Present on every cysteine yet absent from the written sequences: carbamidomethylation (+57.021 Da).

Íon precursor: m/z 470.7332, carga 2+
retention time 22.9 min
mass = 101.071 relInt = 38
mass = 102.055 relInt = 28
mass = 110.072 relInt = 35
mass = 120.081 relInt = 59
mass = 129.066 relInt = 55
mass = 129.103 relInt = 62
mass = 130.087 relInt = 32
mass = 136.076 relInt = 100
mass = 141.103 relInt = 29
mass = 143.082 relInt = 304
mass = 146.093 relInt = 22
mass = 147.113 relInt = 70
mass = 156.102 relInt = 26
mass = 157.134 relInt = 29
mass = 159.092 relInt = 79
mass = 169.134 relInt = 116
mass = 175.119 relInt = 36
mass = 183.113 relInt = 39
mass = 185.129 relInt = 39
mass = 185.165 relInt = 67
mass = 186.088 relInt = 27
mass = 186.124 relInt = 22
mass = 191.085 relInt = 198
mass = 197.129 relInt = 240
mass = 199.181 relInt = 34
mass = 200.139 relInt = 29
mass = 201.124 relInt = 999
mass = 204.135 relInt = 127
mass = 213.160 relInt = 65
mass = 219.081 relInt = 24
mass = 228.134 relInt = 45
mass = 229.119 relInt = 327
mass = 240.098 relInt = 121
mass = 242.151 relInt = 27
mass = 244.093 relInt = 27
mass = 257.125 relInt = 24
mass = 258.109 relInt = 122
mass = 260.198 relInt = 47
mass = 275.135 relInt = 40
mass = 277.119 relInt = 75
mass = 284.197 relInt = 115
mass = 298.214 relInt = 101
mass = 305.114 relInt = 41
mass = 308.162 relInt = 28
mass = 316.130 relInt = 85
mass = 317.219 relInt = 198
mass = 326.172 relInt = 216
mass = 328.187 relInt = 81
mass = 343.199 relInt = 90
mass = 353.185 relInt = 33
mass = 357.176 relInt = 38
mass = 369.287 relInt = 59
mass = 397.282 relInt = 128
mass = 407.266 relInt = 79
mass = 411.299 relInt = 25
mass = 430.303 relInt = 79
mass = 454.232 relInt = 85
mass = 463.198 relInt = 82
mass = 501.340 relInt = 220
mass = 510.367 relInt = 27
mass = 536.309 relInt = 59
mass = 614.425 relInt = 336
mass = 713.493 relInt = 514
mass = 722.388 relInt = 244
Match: SMWEFLK (confidence 90%)
Monoisotopic mass: 939.4524 Da | Precursor error: -0.6 ppm | Matched intensity: 15% | Cleavages seen: 5 of 6 | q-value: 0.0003 | From protein: ABC transporter, ATP-binding protein (VC_0589, Q9KUD3) | Species: Vibrio cholerae | Order not fixed by the main ion series: S1-M2
Labelled peaks:
m/z 147.11: y1+
m/z 260.20: y2+
m/z 407.27: y3+
m/z 536.31: y4+
m/z 722.39: y5+
m/z 219.08: b2+
m/z 129.10: y1-H2O+
m/z 130.09: y1-NH3+
m/z 353.19: y5-NH3++
m/z 191.09: a2+
m/z 102.06: imm(E)
m/z 120.08: imm(F)
m/z 159.09: imm(W)
Apparently also in the isolation window: DIVLAIIGK [z=2] - y2+ 204.14, b2+ 229.12, y3+ 317.22, b3+ 328.19, y4+ 430.30, y5+ 501.34, y6+ 614.43, y7+ 713.49

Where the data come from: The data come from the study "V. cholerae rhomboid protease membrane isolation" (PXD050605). The biological material was derived from Vibrio cholerae O1 biovar El Tor str. N16961. Experimental condition: strain: N16961; material: membrane fraction; fraction: gel band 10. Proteolytic enzyme: trypsin. Instrument for these spectra: Orbitrap Fusion Lumos.